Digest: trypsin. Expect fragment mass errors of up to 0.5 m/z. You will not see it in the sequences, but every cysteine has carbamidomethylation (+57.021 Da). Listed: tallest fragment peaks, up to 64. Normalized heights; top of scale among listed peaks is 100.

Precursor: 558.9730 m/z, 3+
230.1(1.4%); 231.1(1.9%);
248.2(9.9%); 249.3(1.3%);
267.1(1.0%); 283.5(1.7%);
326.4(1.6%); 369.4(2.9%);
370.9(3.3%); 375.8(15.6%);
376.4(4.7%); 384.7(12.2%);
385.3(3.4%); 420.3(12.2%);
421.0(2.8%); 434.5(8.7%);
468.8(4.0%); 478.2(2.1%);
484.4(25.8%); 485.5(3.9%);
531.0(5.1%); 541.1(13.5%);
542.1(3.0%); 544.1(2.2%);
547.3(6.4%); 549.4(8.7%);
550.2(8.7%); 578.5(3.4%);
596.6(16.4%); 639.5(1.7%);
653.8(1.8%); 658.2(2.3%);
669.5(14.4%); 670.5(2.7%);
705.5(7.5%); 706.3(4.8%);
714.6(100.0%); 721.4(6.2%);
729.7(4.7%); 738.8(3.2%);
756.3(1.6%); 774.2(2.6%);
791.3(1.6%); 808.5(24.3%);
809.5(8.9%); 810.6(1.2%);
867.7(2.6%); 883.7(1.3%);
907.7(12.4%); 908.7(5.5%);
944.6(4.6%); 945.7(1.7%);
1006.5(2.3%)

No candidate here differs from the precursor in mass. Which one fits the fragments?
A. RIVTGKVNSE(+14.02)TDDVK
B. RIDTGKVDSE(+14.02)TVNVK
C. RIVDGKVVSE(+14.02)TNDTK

C

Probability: 85%
Ions assigned:
mz,ion
248.2,y2
369.4,b3
375.8,b7-H2O²⁺
384.7,b7²⁺
434.5,b8²⁺
484.4,b4
485.5,b4 13C
549.4,b10²⁺
578.5,y5
596.6,y11²⁺
669.5,b6
670.5,b6 13C
705.5,b13-H2O²⁺
714.6,b13²⁺
721.4,y6
808.5,y7
809.5,y7 13C
867.7,b8
907.7,y8
908.7,y8 13C
1006.5,y9